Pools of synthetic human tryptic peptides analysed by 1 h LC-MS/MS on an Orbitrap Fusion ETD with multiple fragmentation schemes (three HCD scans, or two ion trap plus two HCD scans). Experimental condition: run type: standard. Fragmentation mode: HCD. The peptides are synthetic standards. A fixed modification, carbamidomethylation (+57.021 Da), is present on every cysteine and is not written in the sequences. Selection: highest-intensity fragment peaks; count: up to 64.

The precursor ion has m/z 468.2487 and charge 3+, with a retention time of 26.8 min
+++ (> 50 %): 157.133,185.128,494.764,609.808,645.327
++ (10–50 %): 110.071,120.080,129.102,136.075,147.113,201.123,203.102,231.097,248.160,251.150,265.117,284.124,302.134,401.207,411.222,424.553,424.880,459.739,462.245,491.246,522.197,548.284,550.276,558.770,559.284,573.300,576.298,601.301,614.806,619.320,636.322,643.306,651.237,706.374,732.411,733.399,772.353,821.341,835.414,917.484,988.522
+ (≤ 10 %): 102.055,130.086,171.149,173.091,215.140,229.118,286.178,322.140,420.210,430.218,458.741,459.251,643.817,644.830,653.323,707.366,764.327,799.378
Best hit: IATEAGQLAHYTK
Conf.: 0.99
Theoretical neutral mass: 1401.7252 Da | Mass error: -0.7 ppm | Share of listed intensity explained: 69% | Backbone bonds with an ion: 11 of 12 | Residues the ladder does not order: G6-Q7
Explained peaks:
147.113 y1
248.160 y2
411.222 y3
548.284 y4
619.320 y5
732.411 y6
917.484 y8
459.251 y8(2+)
988.522 y9
494.764 y9(2+)
559.284 y10(2+)
609.808 y11(2+)
645.327 y12(2+)
185.128 b2
286.178 b3
129.102 y1-H2O
130.086 y1-NH3
601.301 y5-H2O
550.276 y10-H2O(2+)
636.322 y12-H2O(2+)
653.323 b7-H2O
157.133 a2
462.245 precursor-H2O(3+)
173.091 int. AT
203.102 int. TE-CO
231.097 int. TE
265.117 int. YT
284.124 int. ATE-H2O
302.134 int. ATE
102.055 Imm-E
110.071 Imm-H
136.075 Imm-Y